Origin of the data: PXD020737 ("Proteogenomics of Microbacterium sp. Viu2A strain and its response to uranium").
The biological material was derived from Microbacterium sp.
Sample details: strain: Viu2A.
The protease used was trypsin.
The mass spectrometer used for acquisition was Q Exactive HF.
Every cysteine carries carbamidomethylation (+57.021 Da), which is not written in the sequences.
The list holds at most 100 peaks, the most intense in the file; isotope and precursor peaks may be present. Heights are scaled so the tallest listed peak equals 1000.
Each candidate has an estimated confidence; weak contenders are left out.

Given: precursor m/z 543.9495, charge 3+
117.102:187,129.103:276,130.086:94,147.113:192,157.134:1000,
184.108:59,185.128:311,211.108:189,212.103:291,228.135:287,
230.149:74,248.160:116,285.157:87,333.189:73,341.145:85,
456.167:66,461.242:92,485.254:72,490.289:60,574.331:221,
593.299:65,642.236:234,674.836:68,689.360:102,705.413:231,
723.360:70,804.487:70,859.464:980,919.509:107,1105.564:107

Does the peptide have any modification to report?
No.

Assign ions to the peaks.
147.113 (y1 +K), 248.160 (y2 +T), 490.289 (y4 +EI), 705.413 (y6 +SK), 804.487 (y7 +V), 919.509 (y8 +D), 1105.564 (y10 +DA), 674.836 (y12++ +NE), 723.360 (y13++ +P), 185.128 (b2 +AL), 129.103 (y1-H2O), 130.086 (y1-NH3), 230.149 (y2-H2O), 157.134 (a2), 184.108 (int PN-CO), 212.103 (int PN), 341.145 (int PNE), 642.236 (int PNEDAD)

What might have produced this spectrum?
1. ALPNEDADVSKEITK | confident